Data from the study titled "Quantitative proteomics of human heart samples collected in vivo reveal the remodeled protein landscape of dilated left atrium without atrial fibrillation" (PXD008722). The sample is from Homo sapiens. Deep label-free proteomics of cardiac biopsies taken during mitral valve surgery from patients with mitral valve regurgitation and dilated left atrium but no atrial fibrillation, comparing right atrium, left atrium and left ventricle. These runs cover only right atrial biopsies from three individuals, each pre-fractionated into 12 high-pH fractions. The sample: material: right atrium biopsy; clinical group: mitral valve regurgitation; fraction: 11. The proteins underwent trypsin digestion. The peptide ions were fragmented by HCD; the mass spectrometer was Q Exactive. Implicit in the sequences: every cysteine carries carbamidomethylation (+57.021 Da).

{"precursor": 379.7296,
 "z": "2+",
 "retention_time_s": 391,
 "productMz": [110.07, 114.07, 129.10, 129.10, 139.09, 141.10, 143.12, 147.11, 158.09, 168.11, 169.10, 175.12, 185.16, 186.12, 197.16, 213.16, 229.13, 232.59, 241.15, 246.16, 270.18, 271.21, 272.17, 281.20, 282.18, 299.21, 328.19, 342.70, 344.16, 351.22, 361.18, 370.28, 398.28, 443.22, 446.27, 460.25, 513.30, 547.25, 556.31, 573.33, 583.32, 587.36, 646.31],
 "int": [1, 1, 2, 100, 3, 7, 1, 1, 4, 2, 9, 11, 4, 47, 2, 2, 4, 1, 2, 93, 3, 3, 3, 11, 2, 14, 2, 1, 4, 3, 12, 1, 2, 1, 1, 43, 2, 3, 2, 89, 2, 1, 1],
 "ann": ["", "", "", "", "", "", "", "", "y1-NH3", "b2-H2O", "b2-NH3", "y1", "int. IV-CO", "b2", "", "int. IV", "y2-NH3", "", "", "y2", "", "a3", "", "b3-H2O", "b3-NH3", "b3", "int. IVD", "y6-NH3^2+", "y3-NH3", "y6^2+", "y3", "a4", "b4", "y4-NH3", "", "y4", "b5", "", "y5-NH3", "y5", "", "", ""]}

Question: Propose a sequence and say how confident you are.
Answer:
#1 GKIVDAR, 0.99

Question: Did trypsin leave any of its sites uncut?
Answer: 1, C-terminal to K2.

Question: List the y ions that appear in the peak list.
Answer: y1, y2, y3, y4, y5 and y6.